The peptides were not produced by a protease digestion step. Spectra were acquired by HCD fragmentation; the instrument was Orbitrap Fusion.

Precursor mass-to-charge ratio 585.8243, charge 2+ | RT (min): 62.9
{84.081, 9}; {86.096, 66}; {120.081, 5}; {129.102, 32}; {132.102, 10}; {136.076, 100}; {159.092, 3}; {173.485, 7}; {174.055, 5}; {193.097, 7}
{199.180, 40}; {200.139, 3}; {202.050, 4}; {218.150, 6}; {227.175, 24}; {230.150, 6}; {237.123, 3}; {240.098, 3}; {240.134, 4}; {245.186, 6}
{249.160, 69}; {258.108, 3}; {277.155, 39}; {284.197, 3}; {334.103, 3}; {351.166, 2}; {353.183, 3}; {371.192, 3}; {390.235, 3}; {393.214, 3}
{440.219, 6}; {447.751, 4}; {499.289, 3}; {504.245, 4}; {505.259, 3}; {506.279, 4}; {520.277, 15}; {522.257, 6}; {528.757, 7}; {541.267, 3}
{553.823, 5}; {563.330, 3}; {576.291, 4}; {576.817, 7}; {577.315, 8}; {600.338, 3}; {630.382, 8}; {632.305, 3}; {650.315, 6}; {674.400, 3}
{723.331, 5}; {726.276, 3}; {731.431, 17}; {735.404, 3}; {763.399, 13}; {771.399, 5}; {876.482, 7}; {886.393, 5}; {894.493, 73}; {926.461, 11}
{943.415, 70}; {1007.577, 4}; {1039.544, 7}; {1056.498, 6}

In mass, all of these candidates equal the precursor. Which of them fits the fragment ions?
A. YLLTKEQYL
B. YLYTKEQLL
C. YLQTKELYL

Result: B, YLYTKEQLL.

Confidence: firm, 99%
Assignments:
  132.102 y1 +L
  245.186 y2 +L
  630.382 y5 +KEQ
  731.431 y6 +T
  894.493 y7 +Y
  447.751 y7^2
  1007.577 y8 +L
  277.155 b2 +YL
  440.219 b3 +Y
  541.267 b4 +T
  926.461 b7 +KEQ
  1039.544 b8 +L
  520.277 b8^2
  227.175 y2-18
  876.482 y7-18
  249.160 a2
  576.817 precursor-18^2
  577.315 precursor-17^2
  230.150 int. TK
  240.098 int. EQ-18
  258.108 int. EQ
  353.183 int. EQL-18
  371.192 int. EQL
  393.214 int. YTK
  499.289 int. KEQL
  522.257 int. YTKE
  84.081 imm K-17
  86.096 imm L/I
  136.076 imm Y